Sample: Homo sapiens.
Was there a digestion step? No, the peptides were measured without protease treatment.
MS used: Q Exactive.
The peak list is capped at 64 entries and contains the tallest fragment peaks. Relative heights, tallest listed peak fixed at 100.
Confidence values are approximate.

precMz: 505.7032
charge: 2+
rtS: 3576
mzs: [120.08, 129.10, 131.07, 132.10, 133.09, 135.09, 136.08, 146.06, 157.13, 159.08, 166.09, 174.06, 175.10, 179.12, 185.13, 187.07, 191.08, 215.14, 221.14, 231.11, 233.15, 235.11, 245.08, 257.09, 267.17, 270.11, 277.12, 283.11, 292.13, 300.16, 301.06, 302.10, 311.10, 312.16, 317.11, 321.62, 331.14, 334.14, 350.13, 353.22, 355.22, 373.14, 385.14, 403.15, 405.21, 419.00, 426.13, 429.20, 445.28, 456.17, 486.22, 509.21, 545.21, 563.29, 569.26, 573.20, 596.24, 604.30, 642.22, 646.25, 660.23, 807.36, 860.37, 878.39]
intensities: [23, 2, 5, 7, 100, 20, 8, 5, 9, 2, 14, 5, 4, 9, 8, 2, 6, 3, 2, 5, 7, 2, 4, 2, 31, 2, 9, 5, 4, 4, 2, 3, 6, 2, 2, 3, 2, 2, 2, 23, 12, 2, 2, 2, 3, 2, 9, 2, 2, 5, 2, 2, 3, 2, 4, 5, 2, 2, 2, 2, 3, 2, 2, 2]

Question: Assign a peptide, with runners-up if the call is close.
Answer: M(+15.99)YDFSGQF, 99%

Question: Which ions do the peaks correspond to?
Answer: {"120.08": "imm(F)", "136.08": "imm(Y)", "166.09": "y1", "277.12": "y2-NH3", "283.11": "a2", "292.13": "int FSG", "311.10": "b2", "334.14": "y3-NH3", "350.13": "int DFS", "426.13": "b3", "509.21": "b4-CH4SO", "545.21": "a4", "573.20": "b4", "642.22": "b5-H2O", "660.23": "b5"}

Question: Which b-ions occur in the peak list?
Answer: b2, b3, b4 and b5.